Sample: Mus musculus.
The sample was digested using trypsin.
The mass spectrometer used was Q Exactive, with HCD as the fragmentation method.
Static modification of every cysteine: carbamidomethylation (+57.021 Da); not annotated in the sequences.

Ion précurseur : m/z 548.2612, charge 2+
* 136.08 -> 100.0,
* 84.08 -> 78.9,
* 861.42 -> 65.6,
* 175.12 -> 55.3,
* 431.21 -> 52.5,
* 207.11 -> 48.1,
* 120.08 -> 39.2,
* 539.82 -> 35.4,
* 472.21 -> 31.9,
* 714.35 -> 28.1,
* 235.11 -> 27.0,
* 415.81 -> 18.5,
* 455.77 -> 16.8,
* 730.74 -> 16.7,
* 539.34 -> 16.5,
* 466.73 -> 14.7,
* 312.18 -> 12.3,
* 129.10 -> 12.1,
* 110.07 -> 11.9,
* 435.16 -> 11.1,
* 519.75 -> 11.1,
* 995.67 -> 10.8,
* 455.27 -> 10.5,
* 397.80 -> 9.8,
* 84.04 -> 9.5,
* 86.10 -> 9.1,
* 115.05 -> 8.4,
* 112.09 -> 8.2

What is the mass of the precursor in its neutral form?
Evaluating 2 × (m/z − 1.00728) gives 1094.508 Da.

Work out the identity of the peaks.
y1 175.12; y2 312.18; y3 472.21; y4 714.35; y5 861.42; y5^2 431.21; y6^2 466.73; b2 235.11; a2 207.11; immonium H 110.07; immonium R-NH3 112.09; immonium F 120.08; immonium Y 136.08

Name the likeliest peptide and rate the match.
YAFK[GG]CHR
Chance of being right: 99%

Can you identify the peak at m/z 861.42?
The peak at m/z 861.42 belongs to y5, i.e. the last 5 residues (FKCHR), charge 1+.

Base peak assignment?
m/z 136.08 is due to immonium Y, that is, the immonium ion of tyrosine.

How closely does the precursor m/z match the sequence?
Calculated m/z 548.2613 implies an error of -0.1 ppm.

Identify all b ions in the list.
b2.